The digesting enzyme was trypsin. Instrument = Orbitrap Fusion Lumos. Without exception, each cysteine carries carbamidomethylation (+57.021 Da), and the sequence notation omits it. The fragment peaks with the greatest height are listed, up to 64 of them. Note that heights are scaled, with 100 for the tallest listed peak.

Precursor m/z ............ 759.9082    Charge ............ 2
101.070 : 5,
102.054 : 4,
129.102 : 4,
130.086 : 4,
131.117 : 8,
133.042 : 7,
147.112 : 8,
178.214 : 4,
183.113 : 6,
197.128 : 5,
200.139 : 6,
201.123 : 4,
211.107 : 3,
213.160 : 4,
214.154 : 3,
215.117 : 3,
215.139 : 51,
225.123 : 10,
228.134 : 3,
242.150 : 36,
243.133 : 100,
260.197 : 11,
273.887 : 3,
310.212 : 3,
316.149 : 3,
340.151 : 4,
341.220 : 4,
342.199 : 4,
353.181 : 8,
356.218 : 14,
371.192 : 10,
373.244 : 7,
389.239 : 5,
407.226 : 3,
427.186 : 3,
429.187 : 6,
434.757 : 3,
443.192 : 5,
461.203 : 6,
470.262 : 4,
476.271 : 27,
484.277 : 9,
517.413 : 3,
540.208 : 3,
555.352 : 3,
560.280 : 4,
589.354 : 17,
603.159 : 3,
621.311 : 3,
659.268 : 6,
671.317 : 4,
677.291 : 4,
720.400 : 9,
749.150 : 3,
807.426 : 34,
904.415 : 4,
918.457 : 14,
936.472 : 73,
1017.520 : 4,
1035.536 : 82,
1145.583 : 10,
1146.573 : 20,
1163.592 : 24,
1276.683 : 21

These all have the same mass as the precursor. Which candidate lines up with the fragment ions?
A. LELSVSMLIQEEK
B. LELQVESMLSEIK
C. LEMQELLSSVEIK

Option B: LELQVESMLSEIK. How many b and y ions does each candidate match? 5 for A, 14 for B and 5 for C.

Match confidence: 0.99
Assigned peaks: 101.070 is imm(Q) | 102.054 is imm(E) | 129.102 is y1-H2O | 130.086 is y1-NH3 | 147.112 is y1 | 183.113 is internal LS-H2O | 200.139 is internal QV-CO | 201.123 is internal LS | 214.154 is internal LQ-CO | 215.139 is a2 | 225.123 is b2-H2O | 228.134 is internal QV | 242.150 is internal LQ | 243.133 is b2 | 260.197 is y2 | 316.149 is internal VES | 341.220 is internal LQV | 353.181 is internal ELQ-H2O | 356.218 is b3 | 371.192 is internal ELQ | 389.239 is y3 | 461.203 is internal ESML | 470.262 is internal ELQV | 476.271 is y4 | 484.277 is b4 | 589.354 is y5 | 720.400 is y6 | 807.426 is y7 | 918.457 is y8-H2O | 936.472 is y8 | 1017.520 is y9-H2O | 1035.536 is y9 | 1145.583 is y10-H2O | 1146.573 is y10-NH3 | 1163.592 is y10 | 1276.683 is y11